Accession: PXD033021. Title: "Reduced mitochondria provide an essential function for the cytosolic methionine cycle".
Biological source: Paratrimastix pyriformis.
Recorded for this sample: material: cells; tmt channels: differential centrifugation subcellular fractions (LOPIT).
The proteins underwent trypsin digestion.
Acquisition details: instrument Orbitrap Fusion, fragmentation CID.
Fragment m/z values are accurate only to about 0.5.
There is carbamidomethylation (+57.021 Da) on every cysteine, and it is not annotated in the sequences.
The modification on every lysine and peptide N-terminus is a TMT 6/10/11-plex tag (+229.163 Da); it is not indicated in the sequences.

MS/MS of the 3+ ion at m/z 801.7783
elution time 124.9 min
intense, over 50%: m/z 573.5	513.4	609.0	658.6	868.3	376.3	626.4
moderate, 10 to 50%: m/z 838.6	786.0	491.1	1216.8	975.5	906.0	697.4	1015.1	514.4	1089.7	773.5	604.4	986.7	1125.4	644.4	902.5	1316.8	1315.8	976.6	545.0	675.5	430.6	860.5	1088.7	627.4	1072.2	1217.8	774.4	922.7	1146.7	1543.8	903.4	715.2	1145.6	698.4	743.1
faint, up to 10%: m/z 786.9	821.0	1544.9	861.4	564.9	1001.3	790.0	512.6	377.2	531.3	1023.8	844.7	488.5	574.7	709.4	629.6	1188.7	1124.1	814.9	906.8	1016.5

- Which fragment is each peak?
  376.3 y1
513.4 y2
626.4 y3
697.4 y4
860.5 y5
975.5 y6
1088.7 y7
531.3 b3
644.4 b4
773.5 b5
902.5 b6
1016.5 b7
1145.6 b8
573.5 b8²⁺
609.0 b9²⁺
1315.8 b10
715.2 b11²⁺
1543.8 b12
658.6 b10²⁺ or y15³⁺
377.2 y1 13C
514.4 y2 13C
627.4 y3 13C
698.4 y4 13C
774.4 b5 13C
861.4 y5 13C
903.4 b6 13C
976.6 y6 13C
1316.8 b10 13C
1544.9 b12 13C

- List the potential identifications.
  SITIEENEAVIDYALHK (firm)

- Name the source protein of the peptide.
  Nucleolar protein 1 (PAPYR_1303, A0ABQ8UXL4), residues 443 to 459.

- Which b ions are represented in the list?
  b3, b4, b5, b6, b7, b8, b9, b10, b11 and b12.

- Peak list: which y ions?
  y1, y2, y3, y4, y5, y6 and y7.

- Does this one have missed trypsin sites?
  Zero missed sites.